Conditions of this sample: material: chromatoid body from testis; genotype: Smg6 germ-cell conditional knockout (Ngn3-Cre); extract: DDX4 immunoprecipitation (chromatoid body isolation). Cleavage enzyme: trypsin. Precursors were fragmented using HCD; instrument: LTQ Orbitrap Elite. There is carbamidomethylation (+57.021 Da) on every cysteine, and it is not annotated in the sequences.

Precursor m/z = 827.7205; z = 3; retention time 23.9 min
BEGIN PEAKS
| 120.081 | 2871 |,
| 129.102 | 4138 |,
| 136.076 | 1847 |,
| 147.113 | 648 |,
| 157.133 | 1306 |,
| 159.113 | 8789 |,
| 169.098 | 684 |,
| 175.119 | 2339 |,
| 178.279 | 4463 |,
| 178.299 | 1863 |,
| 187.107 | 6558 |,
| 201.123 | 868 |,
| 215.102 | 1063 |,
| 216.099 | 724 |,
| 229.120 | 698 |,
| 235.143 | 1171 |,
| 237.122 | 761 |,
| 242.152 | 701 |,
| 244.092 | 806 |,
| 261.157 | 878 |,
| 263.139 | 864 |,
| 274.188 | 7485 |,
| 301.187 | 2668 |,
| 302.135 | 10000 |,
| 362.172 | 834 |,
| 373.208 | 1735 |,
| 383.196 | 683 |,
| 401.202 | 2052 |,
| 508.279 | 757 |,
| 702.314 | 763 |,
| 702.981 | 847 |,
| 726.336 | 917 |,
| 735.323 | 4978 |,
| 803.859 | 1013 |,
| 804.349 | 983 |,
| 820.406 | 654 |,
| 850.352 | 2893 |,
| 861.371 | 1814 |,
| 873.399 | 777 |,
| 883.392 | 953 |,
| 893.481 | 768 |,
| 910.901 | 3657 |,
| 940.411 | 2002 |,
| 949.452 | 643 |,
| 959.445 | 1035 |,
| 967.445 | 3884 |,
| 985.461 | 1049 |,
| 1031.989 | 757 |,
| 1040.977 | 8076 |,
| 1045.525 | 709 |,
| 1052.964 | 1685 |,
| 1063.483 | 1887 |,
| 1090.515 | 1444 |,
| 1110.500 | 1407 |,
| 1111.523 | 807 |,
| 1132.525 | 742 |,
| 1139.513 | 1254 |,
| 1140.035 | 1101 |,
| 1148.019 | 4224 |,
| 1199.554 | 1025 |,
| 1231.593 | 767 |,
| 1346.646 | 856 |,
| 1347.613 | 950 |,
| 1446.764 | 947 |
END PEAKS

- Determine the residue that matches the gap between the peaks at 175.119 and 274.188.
  It works out to 99.069, which fits valine (V) (residue mass 99.068).

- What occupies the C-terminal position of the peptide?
  That is arginine (R).

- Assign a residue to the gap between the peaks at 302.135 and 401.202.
  Subtraction gives 99.067, which matches the residue mass of valine (V) (99.068).

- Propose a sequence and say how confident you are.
  1. SVDVFLVDRGNSENVDWCDVR (99%)

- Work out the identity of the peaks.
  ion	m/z
y1	175.119
y2	274.188
y5	735.323
y6	850.352
y13^2+	803.859
y14^2+	861.371
y15^2+	910.901
y16^2+	967.445
y17^2+	1040.977
y18^2+	1090.515
y19^2+	1148.019
b2	187.107
b3	302.135
b4	401.202
y19-17^2+	1139.513
b2-18	169.098
b4-18	383.196
a2	159.113
a4	373.208
internal VD	215.102
internal EN-28	216.099
internal EN	244.092
internal FL	261.157
internal DVF	362.172
immonium F	120.081